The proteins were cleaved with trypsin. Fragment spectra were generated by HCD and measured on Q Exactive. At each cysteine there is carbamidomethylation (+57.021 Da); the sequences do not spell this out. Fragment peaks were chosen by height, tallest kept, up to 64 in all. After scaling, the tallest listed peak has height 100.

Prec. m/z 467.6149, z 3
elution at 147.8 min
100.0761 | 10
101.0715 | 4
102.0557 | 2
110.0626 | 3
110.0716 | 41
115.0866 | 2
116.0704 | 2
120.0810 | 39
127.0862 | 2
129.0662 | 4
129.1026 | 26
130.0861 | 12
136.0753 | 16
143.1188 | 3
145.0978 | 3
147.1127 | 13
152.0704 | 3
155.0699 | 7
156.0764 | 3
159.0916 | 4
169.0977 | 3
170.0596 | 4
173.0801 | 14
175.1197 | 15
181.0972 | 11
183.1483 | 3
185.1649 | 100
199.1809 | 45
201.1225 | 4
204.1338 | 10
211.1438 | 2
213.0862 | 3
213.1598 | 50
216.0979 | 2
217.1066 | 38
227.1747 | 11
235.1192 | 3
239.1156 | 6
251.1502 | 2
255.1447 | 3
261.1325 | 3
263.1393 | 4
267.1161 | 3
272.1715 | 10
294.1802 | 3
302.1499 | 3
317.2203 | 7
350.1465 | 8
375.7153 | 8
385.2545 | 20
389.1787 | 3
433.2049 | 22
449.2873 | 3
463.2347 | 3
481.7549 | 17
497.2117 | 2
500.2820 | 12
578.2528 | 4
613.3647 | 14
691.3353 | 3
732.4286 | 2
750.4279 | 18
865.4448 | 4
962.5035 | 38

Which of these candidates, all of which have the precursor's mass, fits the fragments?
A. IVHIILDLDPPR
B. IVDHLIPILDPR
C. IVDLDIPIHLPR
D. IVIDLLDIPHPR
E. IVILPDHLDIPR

Answer E: IVILPDHLDIPR. The b and y ion matches total 3 for A, 5 for B, 4 for C, 3 for D and 11 for E.

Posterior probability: 99%
Fragment assignments: imm. H 110.0716 | y1 175.1197 | LP-CO internal 183.1483 | a2 185.1649 | IL-CO internal 199.1809 | LP internal 211.1438 | PD internal 213.0862 | b2 213.1598 | IL internal 227.1747 | HL internal 251.1502 | y2-NH3 255.1447 | y2 272.1715 | PDH internal 350.1465 | y6++ 375.7153 | y3 385.2545 | y8++ 481.7549 | y4 500.2820 | PDHLD internal 578.2528 | y5 613.3647 | PDHLDI internal 691.3353 | y6 750.4279 | y7 865.4448 | y8 962.5035